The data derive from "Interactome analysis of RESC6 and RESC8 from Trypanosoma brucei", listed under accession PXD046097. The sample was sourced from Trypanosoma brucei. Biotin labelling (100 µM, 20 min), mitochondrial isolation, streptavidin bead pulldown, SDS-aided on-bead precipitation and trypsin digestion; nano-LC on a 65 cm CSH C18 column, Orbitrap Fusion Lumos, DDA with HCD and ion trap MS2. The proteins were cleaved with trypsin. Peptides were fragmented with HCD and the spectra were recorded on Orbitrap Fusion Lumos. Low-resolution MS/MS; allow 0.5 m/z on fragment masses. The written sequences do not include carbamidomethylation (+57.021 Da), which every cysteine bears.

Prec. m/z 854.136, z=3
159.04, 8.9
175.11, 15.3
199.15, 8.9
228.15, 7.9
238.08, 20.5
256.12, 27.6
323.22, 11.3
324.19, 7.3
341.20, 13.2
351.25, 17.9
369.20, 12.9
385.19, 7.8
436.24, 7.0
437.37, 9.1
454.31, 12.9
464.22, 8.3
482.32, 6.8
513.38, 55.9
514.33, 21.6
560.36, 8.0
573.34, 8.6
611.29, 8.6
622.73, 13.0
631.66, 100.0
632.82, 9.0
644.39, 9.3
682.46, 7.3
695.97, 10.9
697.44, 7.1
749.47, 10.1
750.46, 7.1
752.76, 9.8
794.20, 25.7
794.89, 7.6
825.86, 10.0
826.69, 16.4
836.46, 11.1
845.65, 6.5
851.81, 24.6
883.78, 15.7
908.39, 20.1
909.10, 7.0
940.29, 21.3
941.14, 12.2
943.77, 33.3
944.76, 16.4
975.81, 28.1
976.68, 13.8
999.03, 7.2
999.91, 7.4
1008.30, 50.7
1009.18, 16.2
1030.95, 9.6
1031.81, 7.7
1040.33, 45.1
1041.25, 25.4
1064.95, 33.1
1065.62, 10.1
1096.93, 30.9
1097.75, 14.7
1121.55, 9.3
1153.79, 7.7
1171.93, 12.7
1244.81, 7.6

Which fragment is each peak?
y1 +R = 175.11, y3 +PL = 385.19, y4 +K = 513.38, y11²⁺ = 631.66, y12²⁺ +E = 695.97, y14²⁺ +M[Oxidation]L = 825.86, y15²⁺ +D = 883.78, y16²⁺ +L = 940.29, y17²⁺ +A = 975.81, y18²⁺ +E = 1040.33, y19²⁺ +L = 1096.93, b3 +GPT = 256.12, b4 +L = 369.20, b5 +L = 482.32, b6 +E = 611.29, b7 +A = 682.46, y6-H2O = 697.44, y11-NH3 = 1244.81, b3-H2O = 238.08, b4-H2O = 351.25, a3 = 228.15, a4 = 341.20, a5 = 454.31, b5-H2O or y12³⁺ = 464.22, y4+i = 514.33

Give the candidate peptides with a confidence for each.
* GPTLLEALDM[Oxidation]LEPPVRPSDKPLR: very high, 99%

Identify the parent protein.
Elongation factor 1-alpha 1 (TEF1, P86934), residues 213 to 235; it is shared, with other genes numbering 1.

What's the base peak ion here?
The ion y11²⁺ accounts for m/z 631.66: the last 11 residues (PPVRPSDKPLR), charge 2+.